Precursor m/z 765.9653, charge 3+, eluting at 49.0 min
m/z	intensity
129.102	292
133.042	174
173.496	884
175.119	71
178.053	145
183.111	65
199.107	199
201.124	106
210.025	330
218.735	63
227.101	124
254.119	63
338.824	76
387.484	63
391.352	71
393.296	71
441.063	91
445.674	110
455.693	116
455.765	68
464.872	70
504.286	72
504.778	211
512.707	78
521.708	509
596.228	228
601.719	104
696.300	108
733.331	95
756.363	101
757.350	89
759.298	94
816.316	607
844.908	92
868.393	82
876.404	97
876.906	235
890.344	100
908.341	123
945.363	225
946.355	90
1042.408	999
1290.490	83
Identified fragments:
175.119	y1
596.228	y4
759.298	y5
816.316	y6
945.363	y7
1042.408	y8
521.708	y8^2
601.719	y9^2
908.341	b7
512.707	y8-H2O^2
890.344	b7-H2O
445.674	b7-H2O^2
201.124	a2
199.107	int. PE-CO
227.101	int. PE
133.042	imm C(cam)
Possible peptides:
1. EVKC[+57.0215]DM[+15.9949]EVSC[+57.0215]PEGYTC[+57.0215]C[+57.0215]R - very likely, 90%
Modified residues: carbamidomethylation on C4, oxidation on M6, carbamidomethylation on C10, carbamidomethylation on C16 and carbamidomethylation on C17
Monoisotopic mass: 2294.8734 Da
Precursor mass error: +0.3 ppm
Bond coverage: 8 of 17
Species: Mus musculus

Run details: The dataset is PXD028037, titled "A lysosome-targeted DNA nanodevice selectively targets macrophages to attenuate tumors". This sample is of Mus musculus origin. Protease for the digest: trypsin. The peptide ions were fragmented by HCD; the mass spectrometer was Orbitrap Fusion Lumos.